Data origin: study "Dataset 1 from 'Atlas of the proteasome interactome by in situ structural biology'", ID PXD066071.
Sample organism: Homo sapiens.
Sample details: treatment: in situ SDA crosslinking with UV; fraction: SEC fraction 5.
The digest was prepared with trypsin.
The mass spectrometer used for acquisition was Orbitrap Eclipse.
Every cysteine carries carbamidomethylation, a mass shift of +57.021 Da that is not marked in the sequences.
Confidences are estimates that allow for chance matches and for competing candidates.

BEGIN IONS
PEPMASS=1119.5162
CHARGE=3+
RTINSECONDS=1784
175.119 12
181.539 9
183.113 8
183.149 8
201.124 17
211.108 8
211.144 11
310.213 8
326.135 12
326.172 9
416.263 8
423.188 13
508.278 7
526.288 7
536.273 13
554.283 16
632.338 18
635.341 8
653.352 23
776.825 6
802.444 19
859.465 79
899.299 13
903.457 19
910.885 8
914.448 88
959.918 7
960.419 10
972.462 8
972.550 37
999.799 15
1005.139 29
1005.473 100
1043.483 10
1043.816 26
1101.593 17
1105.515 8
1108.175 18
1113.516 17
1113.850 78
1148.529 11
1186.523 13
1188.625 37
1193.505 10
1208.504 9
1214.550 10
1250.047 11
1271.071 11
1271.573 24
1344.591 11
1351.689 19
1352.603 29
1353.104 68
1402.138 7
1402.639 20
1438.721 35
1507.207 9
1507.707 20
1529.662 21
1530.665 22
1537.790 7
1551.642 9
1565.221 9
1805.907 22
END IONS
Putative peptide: EVDPLVYNMSHEDPGNVSYSEIGGLSEQIR and a sodium ion in place of a proton (+21.982 Da), position not fixed by the fragments (confidence 90%)
From protein: 26S proteasome regulatory subunit 10B (PSMC6, P62333)
Position in protein: 114-143
Taxon: Homo sapiens
Observed mass: 3355.527 Da
Fragment annotation:
- 175.119: y1
- 183.149: int(PL-CO)
- 201.124: a2
- 211.108: b2-H2O
- 211.144: int(PL)
- 310.213: int(PLV)
- 326.135: b3-H2O
- 326.172: int(DPL)
- 416.263: y3
- 423.188: b4-H2O
- 526.288: a5
- 536.273: b5-H2O
- 554.283: b5
- 632.338: y5
- 635.341: b6-H2O
- 653.352: b6
- 802.444: y7
- 859.465: y8
- 903.457: y17++
- 959.918: b17++
- 960.419: b17++ M+1
- 972.550: y9
- 1005.139: y27+++
- 1005.473: y27+++ M+1
- 1043.483: b9-H2O
- 1101.593: y10
- 1113.516: p-H2O+++
- 1113.850: p-NH3+++
- 1148.529: b10
- 1188.625: y11
- 1271.071: y23++
- 1271.573: y23++ M+1
- 1351.689: y12
- 1352.603: y24++
- 1353.104: y24++ M+1
- 1402.138: y25++
- 1402.639: y25++ M+1
- 1438.721: y13
- 1507.207: y27++
- 1507.707: y27++ M+1
- 1537.790: y14
- 1551.642: b13
- 1805.907: y17